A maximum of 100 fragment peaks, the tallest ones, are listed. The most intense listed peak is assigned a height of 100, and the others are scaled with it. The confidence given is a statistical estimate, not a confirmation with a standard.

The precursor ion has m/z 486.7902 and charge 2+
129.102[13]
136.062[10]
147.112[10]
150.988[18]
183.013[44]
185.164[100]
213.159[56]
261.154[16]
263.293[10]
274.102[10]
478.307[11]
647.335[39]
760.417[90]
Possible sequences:
* IVLSGEINK	secure, 99%
Modifications: none; Matched intensity: 78%; Source protein: Large ribosomal subunit protein uL15 (rplO, Q9KP03); Protein positions: 110-118; Order taken from the database: I1-V2, S4-I7
Peak annotations:
ion	m/z
y1	147.112
y2	261.154
y6	647.335
y7	760.417
b2	213.159
y1-H2O	129.102
a2	185.164
internal-SGE	274.102

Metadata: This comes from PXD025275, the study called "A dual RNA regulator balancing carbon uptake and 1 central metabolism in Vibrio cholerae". The specimen is from Vibrio cholerae O1 biovar El Tor str. N16961. Conditions of this sample: material: cell lysate immunoprecipitate; genotype: wild type with empty vector control; treatment: anti-FLAG pull-down; medium: LB; time: mid-log phase. The digest was prepared with trypsin. Mass spectrometer Q Exactive Plus, fragmentation HCD.